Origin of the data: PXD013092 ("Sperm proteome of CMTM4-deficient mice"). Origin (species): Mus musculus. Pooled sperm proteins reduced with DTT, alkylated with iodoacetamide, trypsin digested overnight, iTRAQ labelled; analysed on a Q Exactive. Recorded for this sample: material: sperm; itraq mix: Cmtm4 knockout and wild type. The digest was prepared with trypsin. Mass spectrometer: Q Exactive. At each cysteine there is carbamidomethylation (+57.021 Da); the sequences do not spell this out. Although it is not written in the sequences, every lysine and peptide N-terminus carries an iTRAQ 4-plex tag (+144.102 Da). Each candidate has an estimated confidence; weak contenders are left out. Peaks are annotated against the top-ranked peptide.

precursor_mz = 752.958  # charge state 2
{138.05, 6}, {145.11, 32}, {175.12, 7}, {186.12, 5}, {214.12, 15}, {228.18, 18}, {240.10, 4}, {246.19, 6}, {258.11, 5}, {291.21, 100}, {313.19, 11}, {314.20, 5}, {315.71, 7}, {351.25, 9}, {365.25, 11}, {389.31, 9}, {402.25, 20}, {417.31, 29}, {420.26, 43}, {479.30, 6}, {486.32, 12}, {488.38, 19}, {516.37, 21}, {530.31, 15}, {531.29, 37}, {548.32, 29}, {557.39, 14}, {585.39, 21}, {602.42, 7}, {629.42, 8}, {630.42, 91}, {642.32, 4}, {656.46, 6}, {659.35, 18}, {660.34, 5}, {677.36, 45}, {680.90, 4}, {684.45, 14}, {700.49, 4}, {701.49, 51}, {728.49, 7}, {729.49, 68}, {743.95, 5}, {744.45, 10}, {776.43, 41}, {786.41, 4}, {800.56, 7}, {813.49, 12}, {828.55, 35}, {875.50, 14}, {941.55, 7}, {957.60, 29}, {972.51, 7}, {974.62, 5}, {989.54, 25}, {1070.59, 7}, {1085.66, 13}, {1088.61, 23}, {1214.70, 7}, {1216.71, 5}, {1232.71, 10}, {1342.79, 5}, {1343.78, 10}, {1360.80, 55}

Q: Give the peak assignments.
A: 291.21 y1 +K | 420.26 y2 +E | 548.32 y3 +Q | 677.36 y4 +E | 776.43 y5 +V | 875.50 y6 +V | 989.54 y7 +N | 1088.61 y8 +V | 417.31 b1 +K | 516.37 b2 +V | 630.42 b3 +N | 729.49 b4 +V | 365.25 b4^2+ | 828.55 b5 +V | 957.60 b6 +E | 479.30 b6^2+ | 1085.66 b7 +Q | 1214.70 b8 +E | 402.25 y2-H2O | 530.31 y3-H2O | 531.29 y3-NH3 | 659.35 y4-H2O | 972.51 y7-NH3 | 1070.59 y8-H2O | 389.31 a1 | 488.38 a2 | 602.42 a3 | 701.49 a4 | 800.56 a5 | 743.95 prec-H2O^2+ | 744.45 prec-NH3^2+ | 186.12 internal-VN-CO | 214.12 internal-VN | 240.10 internal-EQ-H2O | 258.11 internal-EQ | 313.19 internal-VNV | 145.11 whole tag

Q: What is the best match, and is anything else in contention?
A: KVNVVEQEK (near certain, 99%)

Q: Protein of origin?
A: Alpha-enolase (Eno1, P17182), residues 81 to 89 (other genes whose proteins hold it: 1).

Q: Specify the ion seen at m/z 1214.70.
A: m/z 1214.70 is assigned as b8, that is, the first 8 residues (KVNVVEQE), charge 1+.

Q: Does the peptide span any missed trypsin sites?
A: It contains 1, located after K1.

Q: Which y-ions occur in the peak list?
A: y1, y2, y3, y4, y5, y6, y7 and y8.